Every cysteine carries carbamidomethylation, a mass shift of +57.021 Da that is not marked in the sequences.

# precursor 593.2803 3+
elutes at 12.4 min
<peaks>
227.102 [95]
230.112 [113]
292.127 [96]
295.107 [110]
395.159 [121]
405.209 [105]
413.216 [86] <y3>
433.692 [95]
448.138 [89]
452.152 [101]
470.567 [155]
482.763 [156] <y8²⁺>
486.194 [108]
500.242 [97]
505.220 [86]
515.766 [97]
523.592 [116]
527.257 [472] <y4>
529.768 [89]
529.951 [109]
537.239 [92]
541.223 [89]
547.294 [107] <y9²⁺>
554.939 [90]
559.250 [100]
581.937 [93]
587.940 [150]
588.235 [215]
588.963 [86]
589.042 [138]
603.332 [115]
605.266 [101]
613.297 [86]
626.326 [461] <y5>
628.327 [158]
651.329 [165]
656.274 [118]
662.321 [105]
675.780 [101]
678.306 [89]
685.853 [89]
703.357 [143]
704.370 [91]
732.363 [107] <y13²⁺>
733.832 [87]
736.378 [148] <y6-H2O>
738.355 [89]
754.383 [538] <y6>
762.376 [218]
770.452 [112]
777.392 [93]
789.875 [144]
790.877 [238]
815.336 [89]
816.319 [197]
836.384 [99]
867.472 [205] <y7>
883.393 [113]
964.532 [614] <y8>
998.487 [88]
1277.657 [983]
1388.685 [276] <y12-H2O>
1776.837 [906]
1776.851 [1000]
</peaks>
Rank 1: AENGQGQEPLQVNEHK - probable, 90%
Chemical formula: C73H116N24O28; Theoretical neutral mass: 1776.8391 Da; Matched intensity: 27%; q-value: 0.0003; From protein: 3222402P14Rik protein (Ppp2r3a, B2RXC8); Position in protein: 432-447; Organism: Mus musculus; Observed mass: 1776.819 Da

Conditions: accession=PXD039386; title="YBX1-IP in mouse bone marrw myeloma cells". organism=Mus musculus. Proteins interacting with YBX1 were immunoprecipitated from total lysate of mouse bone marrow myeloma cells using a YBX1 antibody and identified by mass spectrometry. Recorded for this sample: material: bone marrow myeloma cells; treatment: immunoprecipitation with anti-YBX1 antibody; extract: YBX1 immunoprecipitate, in-gel trypsin digest. Peptides were generated by digestion with trypsin. Instrument used: Q Exactive HF. Fragmentation used: CID.